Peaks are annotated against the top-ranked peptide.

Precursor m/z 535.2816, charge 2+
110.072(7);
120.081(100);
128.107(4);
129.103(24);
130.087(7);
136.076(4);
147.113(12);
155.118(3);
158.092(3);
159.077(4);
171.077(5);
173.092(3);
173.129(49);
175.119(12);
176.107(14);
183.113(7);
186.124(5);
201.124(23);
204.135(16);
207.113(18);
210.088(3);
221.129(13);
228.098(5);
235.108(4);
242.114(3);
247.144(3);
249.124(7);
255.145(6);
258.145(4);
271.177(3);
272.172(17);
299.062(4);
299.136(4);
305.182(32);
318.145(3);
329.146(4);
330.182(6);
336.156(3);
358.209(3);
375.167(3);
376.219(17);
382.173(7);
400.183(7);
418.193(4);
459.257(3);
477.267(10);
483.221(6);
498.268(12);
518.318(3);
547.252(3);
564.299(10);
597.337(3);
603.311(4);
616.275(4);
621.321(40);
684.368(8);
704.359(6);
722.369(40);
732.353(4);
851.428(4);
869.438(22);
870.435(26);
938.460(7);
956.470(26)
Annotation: [(147.11, "y1+"), (204.14, "y2+"), (305.18, "y3+"), (376.22, "y4+"), (477.27, "y5+"), (564.30, "y6+"), (621.32, "y7+"), (722.37, "y8+"), (869.44, "y9+"), (956.47, "y10+"), (201.12, "b2+"), (129.10, "y1-H2O+"), (130.09, "y1-NH3+"), (186.12, "y2-H2O+"), (358.21, "y4-H2O+"), (459.26, "y5-H2O+"), (603.31, "y7-H2O+"), (704.36, "y8-H2O+"), (851.43, "y9-H2O+"), (938.46, "y10-H2O+"), (183.11, "b2-H2O+"), (330.18, "b3-H2O+"), (173.13, "a2+"), (159.08, "internal TG"), (173.09, "internal TA"), (207.11, "internal SF-CO"), (221.13, "internal FT-CO"), (235.11, "internal SF"), (249.12, "internal FT"), (318.15, "internal SFT-H2O"), (336.16, "internal SFT"), (120.08, "immonium F")]
Best candidate: ISFTGSTATGK
P(correct): 99%
Not ruled out: -
Mods: none; Elemental formula: C46H76N12O17; Theoretical neutral mass: 1068.5451 Da; Explained intensity: 73%; Cleavages seen: 10 of 10; Order not fixed by the main ion series: none
Apparently also in the isolation window: SIGESVPEPR, 2+, precursor 535.78. Ions: y1+ 175.12, b3+ 258.15, y2+ 272.17, y4+ 498.27, y5+ 597.34, y6+ 684.37, y8+ 870.44

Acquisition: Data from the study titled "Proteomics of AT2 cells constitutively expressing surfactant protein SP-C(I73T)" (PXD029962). This sample is of Mus musculus origin. The sample: strain: C57BL/6J; material: isolated lung alveolar type 2 cells; genotype: wild type (WT/CreERT). Proteins were digested with trypsin. Run on Q Exactive HF, fragmented with HCD.